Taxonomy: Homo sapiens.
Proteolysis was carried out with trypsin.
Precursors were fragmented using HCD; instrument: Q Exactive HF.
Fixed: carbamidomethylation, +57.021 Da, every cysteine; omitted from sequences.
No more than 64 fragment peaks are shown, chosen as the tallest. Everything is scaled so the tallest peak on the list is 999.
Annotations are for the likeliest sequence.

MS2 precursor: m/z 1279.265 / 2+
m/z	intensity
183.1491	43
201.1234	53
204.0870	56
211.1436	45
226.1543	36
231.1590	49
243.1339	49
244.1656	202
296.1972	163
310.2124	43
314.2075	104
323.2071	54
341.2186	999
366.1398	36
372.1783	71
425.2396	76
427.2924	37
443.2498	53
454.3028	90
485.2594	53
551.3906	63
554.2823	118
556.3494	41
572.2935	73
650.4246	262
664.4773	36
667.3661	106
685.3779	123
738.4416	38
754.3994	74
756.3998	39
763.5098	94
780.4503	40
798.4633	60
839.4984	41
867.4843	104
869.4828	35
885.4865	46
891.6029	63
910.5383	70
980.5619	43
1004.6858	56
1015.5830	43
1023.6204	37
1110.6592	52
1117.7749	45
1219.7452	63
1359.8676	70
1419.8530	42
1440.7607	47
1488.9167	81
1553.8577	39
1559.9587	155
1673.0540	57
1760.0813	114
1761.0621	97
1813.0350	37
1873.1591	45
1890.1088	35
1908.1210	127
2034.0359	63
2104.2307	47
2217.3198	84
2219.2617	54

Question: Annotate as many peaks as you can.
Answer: 244.1656 = y2 +PK; 341.2186 = y3 +P; 454.3028 = y4 +L; 650.4246 = y6 +PV; 763.5098 = y7 +L; 891.6029 = y8 +K; 1004.6858 = y9 +L; 1117.7749 = y10 +L; 1359.8676 = y12 +NQ; 1488.9167 = y13 +E; 1559.9587 = y14 +A; 1673.0540 = y15 +L; 1760.0813 = y16 +S; 1873.1591 = y17 +L; 201.1234 = b2 +LS; 314.2075 = b3 +L; 427.2924 = b4 +L; 685.3779 = b6 +EE; 798.4633 = b7 +L; 885.4865 = b8 +S; 1440.7607 = b13; 1553.8577 = b14 +L; 1908.1210 = b17 +LKL; 2104.2307 = b19 +PV; 2217.3198 = b20 +L; 226.1543 = y2-H2O; 323.2071 = y3-H2O; 296.1972 = b3-H2O; 667.3661 = b6-H2O; 780.4503 = b7-H2O; 867.4843 = b8-H2O; 980.5619 = b9-H2O; 1890.1088 = b17-H2O; 183.1491 = LP-CO internal; 211.1436 = LP internal; 243.1339 = LE internal; 310.2124 = LPV internal; 372.1783 = LEE internal; 443.2498 = SLLE internal; 485.2594 = LLEE internal

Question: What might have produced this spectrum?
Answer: LSLLEELSLAENQLLKLPVLPPK (almost certain)

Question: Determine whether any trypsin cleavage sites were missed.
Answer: Yes: after K16 (1 in all).

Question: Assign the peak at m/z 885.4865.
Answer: The ion at m/z 885.4865 is b8, corresponding to the first 8 residues (LSLLEELS), charge 1+.